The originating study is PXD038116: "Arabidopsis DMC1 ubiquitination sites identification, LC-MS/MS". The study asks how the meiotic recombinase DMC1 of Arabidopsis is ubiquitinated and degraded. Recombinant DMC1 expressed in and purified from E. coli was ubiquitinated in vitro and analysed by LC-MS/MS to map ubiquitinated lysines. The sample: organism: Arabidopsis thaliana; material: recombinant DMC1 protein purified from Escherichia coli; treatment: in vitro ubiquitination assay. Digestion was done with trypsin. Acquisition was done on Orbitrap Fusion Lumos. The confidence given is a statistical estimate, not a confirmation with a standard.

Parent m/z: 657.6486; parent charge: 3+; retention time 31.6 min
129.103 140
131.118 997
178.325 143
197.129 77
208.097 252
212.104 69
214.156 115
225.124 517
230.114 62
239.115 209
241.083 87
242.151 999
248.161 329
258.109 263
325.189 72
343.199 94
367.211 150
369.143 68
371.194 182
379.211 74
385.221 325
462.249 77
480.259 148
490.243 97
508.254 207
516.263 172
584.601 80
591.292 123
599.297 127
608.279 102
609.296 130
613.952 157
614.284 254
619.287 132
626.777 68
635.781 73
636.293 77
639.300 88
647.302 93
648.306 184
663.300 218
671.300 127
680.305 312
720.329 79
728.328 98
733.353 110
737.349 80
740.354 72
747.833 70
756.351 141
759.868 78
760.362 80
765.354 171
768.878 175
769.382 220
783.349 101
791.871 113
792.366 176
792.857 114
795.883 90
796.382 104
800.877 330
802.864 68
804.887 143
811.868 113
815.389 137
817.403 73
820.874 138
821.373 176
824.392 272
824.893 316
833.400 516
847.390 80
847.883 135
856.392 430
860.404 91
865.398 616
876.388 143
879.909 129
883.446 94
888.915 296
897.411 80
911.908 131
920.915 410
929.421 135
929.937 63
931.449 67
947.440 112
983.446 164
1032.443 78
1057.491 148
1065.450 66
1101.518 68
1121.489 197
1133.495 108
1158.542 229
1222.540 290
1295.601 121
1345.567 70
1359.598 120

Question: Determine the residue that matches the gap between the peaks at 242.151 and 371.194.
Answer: They sit 129.043 apart, and that matches glutamate (E) (residue mass 129.043).

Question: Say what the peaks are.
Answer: 248.161 = y2; 385.221 = y3; 516.263 = y4; 663.300 = y5; 833.400 = y7; 947.440 = y8; 1121.489 = y9; 1222.540 = y10; 1359.598 = y11; 680.305 = y11(2+); 765.354 = y13(2+); 800.877 = y14(2+); 865.398 = y15(2+); 929.421 = y16(2+); 242.151 = b2; 371.194 = b3; 129.103 = y1-18; 367.211 = y3-18; 599.297 = y5-64; 815.389 = y7-18; 883.446 = y8-64; 1057.491 = y9-64; 1158.542 = y10-64; 1295.601 = y11-64; 648.306 = y11-64(2+); 671.300 = y11-18(2+); 733.353 = y13-64(2+); 756.351 = y13-18(2+); 768.878 = y14-64(2+); 791.871 = y14-18(2+); 792.366 = y14-17(2+); 856.392 = y15-18(2+); 920.915 = y16-17(2+); 225.124 = b2-17; 214.156 = a2; 343.199 = a3; 230.114 = int QE-28; 239.115 = int HT; 258.109 = int QE; 379.211 = int AGIH; 769.382 = y14-64(2+)+i

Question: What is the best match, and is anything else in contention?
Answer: LQEAGIHTC(+71.04)NGLM(+15.99)MHTK (confidence 95%); or LQEAGIHTC(+71.04)NGLMM(+15.99)HTK (confidence 5%)
The fragments leave the site open.

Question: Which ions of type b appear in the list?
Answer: b2 and b3.

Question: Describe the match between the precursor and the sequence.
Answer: Referenced to the computed m/z of 657.6464, the error is +3.4 ppm.

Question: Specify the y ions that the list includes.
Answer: y2, y3, y4, y5, y7, y8, y9, y10, y11, y13, y14, y15 and y16.

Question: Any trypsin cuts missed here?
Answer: Missed cleavages: none.